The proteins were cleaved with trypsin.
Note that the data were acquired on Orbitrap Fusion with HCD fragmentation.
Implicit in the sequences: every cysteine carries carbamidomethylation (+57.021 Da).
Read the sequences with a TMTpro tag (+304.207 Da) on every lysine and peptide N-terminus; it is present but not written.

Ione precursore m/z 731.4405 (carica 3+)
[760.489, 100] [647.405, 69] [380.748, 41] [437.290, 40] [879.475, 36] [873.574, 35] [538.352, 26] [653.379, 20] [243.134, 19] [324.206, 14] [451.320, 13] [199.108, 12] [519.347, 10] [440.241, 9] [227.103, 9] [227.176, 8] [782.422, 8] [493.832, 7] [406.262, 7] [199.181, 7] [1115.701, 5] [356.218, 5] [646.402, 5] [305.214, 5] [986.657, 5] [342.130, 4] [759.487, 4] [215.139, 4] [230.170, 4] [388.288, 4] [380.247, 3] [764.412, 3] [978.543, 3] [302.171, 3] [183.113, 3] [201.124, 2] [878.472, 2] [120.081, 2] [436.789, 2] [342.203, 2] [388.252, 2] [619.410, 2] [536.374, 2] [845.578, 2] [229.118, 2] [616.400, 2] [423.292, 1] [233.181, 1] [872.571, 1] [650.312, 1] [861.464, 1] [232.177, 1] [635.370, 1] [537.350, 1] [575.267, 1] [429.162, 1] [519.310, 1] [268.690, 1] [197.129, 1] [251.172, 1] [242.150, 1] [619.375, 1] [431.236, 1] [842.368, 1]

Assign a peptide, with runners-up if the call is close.
TLQIILEVVPEDSK
Confidence: 0.99

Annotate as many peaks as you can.
197.129 internal VP, 199.108 internal PE-CO, 199.181 internal II-CO, 201.124 internal EV-CO, 215.139 internal LE-CO, 227.103 internal PE, 227.176 internal II, 229.118 internal EV, 242.150 internal LQ, 243.134 internal LE, 305.214 cleaved tag, 342.130 internal PED, 342.203 internal LEV, 356.218 internal ILE, 406.262 b1, 429.162 internal PEDS, 431.236 y5-H2O++, 440.241 y5++, 451.320 y1, 519.347 b2, 538.352 y2, 619.410 a3, 635.370 y3-H2O, 647.405 b3, 653.379 y3, 760.489 b4, 764.412 y4-H2O, 782.422 y4, 845.578 a5, 861.464 y5-H2O, 873.574 b5, 879.475 y5, 978.543 y6, 986.657 b6, 1115.701 b7